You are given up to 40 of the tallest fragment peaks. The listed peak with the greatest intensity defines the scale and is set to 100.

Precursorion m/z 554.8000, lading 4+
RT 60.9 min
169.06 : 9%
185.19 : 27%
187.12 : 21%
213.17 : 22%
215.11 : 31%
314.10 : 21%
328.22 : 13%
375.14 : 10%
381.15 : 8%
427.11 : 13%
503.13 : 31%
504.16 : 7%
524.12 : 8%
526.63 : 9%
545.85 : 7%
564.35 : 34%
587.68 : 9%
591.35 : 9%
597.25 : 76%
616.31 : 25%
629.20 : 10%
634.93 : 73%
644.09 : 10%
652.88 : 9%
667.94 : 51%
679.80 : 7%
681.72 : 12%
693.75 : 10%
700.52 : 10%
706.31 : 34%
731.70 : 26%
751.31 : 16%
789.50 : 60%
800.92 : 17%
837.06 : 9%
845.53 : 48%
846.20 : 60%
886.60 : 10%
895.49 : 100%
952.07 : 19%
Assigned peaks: y3 (375.14), y4 (503.13), y5 (616.31), y12^2+ (652.88), y14^2+ (731.70), y15^2+ (789.50), y16^2+ (846.20), y16^3+ (564.35), y17^2+ (895.49), y17^3+ (597.25), y18^2+ (952.07), y18^3+ (634.93), y19^3+ (667.94), y20^3+ (706.31), b2 (215.11), b3 (314.10), b4 (427.11), b15^2+ (751.31), b16^2+ (800.92), y16-H2O^2+ (837.06), a2 (187.12), y8 or y17-H2O^2+ (886.60), y4 iso1 (504.16)
Ranking:
  VDVIVLDSAHGHSGNVLQTVR (0.99)
PTMs: none
Elemental formula: C95H158N30O31
Calculated mass: 2215.1709 Da
Precursor error: -0.0 ppm
Intensity explained: 77%
Residues the ladder does not order: S8-A9, H10-N15, T19-R21

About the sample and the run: Digestion of the proteins employed trypsin. Acquisition details: instrument Orbitrap Fusion Lumos, fragmentation HCD. Fragments were measured at unit resolution, so match them within 0.5 m/z.